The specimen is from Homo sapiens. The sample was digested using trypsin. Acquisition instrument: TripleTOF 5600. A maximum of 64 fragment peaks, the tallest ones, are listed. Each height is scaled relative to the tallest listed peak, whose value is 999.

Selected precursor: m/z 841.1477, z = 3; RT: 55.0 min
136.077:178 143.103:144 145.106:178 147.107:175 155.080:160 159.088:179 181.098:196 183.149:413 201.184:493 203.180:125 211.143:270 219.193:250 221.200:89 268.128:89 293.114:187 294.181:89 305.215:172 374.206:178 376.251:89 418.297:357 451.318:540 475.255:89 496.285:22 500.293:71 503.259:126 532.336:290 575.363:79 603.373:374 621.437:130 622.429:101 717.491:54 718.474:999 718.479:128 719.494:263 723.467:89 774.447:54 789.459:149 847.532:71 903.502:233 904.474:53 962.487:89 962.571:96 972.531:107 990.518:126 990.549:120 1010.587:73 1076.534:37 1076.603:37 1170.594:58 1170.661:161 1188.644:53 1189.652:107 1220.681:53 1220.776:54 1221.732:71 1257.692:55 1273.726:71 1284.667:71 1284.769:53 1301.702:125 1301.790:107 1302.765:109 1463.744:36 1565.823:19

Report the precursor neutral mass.
The m/z less the proton mass (1.00728), all multiplied by 3, is 2520.421 Da.

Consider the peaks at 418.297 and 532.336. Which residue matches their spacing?
The separation is 114.039, consistent with asparagine (N) at residue mass 114.043.

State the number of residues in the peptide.
It has 17 residues.

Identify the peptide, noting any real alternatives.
{"(itraq8)-INAWNSPTLPIYEPGLK(itraq8)": "firm"}

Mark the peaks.
imm. Y at 136.077, intact tag at 305.215, internal PIY at 374.206, b(1) at 418.297, y(1) at 451.318, b(2) at 532.336, b(3) at 603.373, y(4) at 718.474, b(4) at 789.459, y(5) at 847.532, b(5) at 903.502, b(6)-H2O at 972.531, b(6) at 990.518, y(6) at 1010.587, b(8) at 1188.644, a(9) at 1273.726, b(9)-NH3 at 1284.667, b(9) at 1301.702

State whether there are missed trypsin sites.
None present.

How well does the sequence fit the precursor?
Taking 841.1473 as the calculated m/z, the error equals +0.4 ppm.